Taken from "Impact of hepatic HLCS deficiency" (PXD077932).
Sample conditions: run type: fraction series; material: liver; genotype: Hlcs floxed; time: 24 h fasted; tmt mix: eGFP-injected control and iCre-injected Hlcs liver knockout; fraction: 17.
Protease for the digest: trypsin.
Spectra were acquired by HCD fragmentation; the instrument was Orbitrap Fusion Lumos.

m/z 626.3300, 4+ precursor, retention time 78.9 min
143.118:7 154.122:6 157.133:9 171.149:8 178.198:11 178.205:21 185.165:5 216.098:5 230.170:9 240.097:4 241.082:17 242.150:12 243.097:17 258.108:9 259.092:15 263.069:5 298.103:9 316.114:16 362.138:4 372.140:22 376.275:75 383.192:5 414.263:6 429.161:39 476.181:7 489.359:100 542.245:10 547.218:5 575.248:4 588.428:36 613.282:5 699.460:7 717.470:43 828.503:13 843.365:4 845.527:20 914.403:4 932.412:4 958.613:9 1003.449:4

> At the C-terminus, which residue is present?
Lysine, symbol K.

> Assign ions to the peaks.
  216.10 internal NT
  230.17 intact tag
  240.10 internal QE-18
  241.08 internal EE-18
  242.15 internal LQ
  243.10 b2
  258.11 internal QE
  259.09 internal EE
  263.07 internal M[+15.9949]D
  298.10 internal EEG-18
  316.11 internal EEG
  362.14 internal VM[+15.9949]D
  372.14 b3
  376.28 y1
  414.26 y5-18^2
  429.16 b4
  476.18 internal M[+15.9949]DVN
  489.36 y2
  542.25 b5
  588.43 y3
  613.28 b6
  699.46 y4-18
  717.47 y4
  828.50 y5-17
  845.53 y5
  958.61 y6

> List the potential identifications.
[+42.0106]-AEEGIAAGGVM[+15.9949]DVNTALQEVLK[+229.1629], probability 99%

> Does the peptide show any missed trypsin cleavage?
No, none.